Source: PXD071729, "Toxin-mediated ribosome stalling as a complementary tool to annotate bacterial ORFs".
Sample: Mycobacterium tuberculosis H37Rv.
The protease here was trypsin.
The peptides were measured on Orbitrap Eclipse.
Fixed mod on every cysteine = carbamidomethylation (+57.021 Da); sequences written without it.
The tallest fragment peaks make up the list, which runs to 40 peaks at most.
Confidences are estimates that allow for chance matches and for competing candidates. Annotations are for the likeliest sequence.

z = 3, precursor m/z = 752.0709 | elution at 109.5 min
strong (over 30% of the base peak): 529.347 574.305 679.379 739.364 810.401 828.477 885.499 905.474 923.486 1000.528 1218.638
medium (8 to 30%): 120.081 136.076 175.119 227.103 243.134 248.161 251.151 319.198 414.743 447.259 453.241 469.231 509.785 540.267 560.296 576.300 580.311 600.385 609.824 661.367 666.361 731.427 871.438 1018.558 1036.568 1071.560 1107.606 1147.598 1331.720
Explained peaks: 248.161 y2 +TK, 319.198 y3 +A, 447.259 y4 +Q, 576.300 y5 +E, 739.364 y6 +Y, 810.401 y7 +A, 923.486 y8 +L, 1036.568 y9 +L, 1107.606 y10 +A, 251.151 b2 +LH, 580.311 b5 +TLD, 679.379 b6 +V, 905.474 b8 +PE, 453.241 b8^2+, 1018.558 b9 +L, 509.785 b9^2+, 1147.598 b10 +E, 574.305 b10^2+, 1218.638 b11 +A, 609.824 b11^2+, 1331.720 b12 +L, 666.361 b12^2+, 661.367 b6-H2O, 227.103 int. PE, 243.134 int. EL, 469.231 int. PELE, 540.267 int. PELEA, 136.076 imm(Y)
Peptide: LHTLDVPELEALLAYEQATK
Assignment confidence: 99%
Other candidates: none found
Monoisotopic mass: 2253.1893 Da; Mass error: +0.7 ppm; Intensity explained: 74%; Bonds covered: 14 of 19; Residues whose order the peaks leave open: L1-H2, T3-D5, P7-E8, T19-K20
Further peaks fit a co-eluting peptide: DSFGEDYGVTIADGPMAGLLAR (3+, m/z 752.36): 175.119 y1, 529.347 y5, 600.385 y6, 731.427 y7, 828.477 y8, 885.499 y9, 1000.528 y10, 1071.560 y11